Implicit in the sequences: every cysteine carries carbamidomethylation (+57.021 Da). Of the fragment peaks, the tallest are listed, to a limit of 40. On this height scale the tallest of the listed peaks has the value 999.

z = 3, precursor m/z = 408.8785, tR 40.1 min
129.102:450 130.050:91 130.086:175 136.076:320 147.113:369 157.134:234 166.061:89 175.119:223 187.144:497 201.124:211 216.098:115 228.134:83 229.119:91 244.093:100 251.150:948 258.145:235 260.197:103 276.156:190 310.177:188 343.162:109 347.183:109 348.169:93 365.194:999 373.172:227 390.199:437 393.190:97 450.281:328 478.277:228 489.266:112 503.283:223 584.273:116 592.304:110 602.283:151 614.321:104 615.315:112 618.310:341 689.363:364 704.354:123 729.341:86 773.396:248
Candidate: LHNIEDINEK
Estimated probability: 99%
Elemental formula: C52H85N15O19 | Cleavages seen: 8 of 9 | Protein: Uncharacterized protein (g.10496, A0A1B6FNT3) | Location: 388-397
Marked peaks:
* 129.102 = y1-H2O
* 130.086 = y1-NH3
* 147.113 = y1
* 201.124 = internal DI-CO
* 216.098 = internal NE-CO
* 228.134 = internal NI
* 229.119 = internal DI
* 244.093 = internal NE
* 251.150 = b2
* 258.145 = y2-H2O
* 276.156 = y2
* 343.162 = internal DIN
* 347.183 = b3-H2O
* 348.169 = b3-NH3
* 365.194 = b3
* 373.172 = y3-NH3
* 390.199 = y3
* 450.281 = a4
* 478.277 = b4
* 503.283 = y4
* 618.310 = y5
* 729.341 = y6-H2O

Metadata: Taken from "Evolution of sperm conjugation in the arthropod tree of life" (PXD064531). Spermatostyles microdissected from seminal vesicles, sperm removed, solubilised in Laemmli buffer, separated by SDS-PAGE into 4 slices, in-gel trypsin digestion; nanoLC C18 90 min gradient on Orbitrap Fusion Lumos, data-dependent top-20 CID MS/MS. Experimental condition: organism: Cuerna striata; material: spermatostyles (pooled from several males); extract: SDS-PAGE gel slice, in-gel tryptic digest; fraction: gel slice 2. Enzymatic digestion was performed using trypsin. Recorded on Orbitrap Fusion Lumos.